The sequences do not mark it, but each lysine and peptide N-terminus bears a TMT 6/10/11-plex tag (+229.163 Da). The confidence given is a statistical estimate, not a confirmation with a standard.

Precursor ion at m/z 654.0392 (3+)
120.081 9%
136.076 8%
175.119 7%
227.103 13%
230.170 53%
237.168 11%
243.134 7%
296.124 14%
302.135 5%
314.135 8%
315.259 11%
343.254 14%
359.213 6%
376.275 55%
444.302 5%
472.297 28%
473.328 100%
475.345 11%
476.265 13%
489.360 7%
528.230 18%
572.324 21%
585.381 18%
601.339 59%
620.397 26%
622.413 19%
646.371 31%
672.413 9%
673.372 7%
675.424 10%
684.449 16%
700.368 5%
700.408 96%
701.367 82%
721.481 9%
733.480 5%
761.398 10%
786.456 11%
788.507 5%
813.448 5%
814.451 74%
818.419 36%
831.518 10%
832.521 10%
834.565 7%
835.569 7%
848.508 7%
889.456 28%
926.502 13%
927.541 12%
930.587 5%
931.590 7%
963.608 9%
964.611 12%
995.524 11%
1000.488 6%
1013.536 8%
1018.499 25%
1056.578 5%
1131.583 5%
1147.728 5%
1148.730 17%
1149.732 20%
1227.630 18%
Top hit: ELEVPESVDIFPK (99%)
Mods: only the fixed ones
Molecular formula: C85[13C]8H148N16[15N]2O27
Mass error: -0.6 ppm
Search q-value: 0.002
Observed mass: 1959.096 Da
Residues the ladder does not order: P5-E6
Annotated peaks: 376.275 is y1; 473.328 is y2; 237.168 is y2 2+; 620.397 is y3; 733.480 is y4; 848.508 is y5; 359.213 is b1; 472.297 is b2; 601.339 is b3; 700.408 is b4; 926.502 is b6; 1013.536 is b7; 1227.630 is b9; 995.524 is b7-H2O; 444.302 is a2; 672.413 is a4; 296.124 is int(PES-H2O); 302.135 is int(SVD); 314.135 is int(PES); 528.230 is int(PESVD); 120.081 is imm F; 230.170 is intact tag
Likely co-fragmented peptide: IELVFVK, charge 2, m/z 653.43; its peaks: 475.345 is y2; 585.381 is b3; 622.413 is y3; 684.449 is b4; 721.481 is y4; 831.518 is b5; 834.565 is y5; 930.587 is b6; 963.608 is y6

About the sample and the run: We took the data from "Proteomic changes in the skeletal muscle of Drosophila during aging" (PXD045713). The sample comes from Drosophila melanogaster. Recorded for this sample: run type: fraction series; strain: w1118; material: thorax (skeletal muscle), male; mixed conditions: age 1 week and 8 weeks; fraction: 13. Cleavage enzyme: trypsin. Mass spectrometer: Orbitrap Fusion. Fragmentation method: HCD.